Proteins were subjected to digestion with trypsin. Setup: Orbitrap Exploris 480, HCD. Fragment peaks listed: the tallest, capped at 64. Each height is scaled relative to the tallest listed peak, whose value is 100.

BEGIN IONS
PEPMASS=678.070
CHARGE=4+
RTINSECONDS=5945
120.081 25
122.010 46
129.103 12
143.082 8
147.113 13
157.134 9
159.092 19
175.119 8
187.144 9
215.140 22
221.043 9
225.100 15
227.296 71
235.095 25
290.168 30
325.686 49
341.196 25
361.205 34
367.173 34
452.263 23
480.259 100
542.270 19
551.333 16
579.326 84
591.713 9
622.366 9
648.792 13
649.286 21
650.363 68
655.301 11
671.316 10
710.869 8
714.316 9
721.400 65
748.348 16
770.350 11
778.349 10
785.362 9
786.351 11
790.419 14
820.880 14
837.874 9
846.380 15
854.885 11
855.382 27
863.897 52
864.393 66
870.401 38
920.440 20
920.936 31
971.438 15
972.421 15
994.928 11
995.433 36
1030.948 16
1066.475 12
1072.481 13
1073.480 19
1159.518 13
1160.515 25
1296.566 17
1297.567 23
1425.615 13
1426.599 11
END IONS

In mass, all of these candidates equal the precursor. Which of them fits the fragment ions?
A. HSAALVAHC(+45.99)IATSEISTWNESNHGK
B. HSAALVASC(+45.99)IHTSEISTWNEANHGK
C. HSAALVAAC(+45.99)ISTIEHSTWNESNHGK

C; HSAALVAAC(+45.99)ISTIEHSTWNESNHGK.

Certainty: 0.99
Fragment assignments:
ion	m/z
b(5)+	480.259
b(6)+	579.326
b(7)+	650.363
y(15)++ M+1	864.393
b(8)+	721.400
y(15)++	863.897
b(7)++	325.686
b(9)+	870.401
b(8)++	361.205
b(4)+	367.173
y(16)++ M+1	920.936
b(6)++	290.168
y(15)-NH3++	855.382
y(3)+	341.196
y(11)+ M+1	1297.567
a(5)+	452.263
TI internal	215.140
y(16)++	920.440
imm(W)	159.092
y(5)+	542.270
y(11)+	1296.566
a(6)+	551.333
y(8)+	971.438
b(2)+	225.100
y(12)+	1425.615
y(9)+	1072.481
y(11)++	648.792
y(1)+	147.113
y(10)+	1159.518
y(1)-H2O+	129.103
y(15)-H2O++	854.885
y(17)++	994.928
y(6)+	671.316
a(7)+	622.366
AC(+45.99) internal	221.043
TI-CO internal	187.144
y(7)+	785.362
AA internal	143.082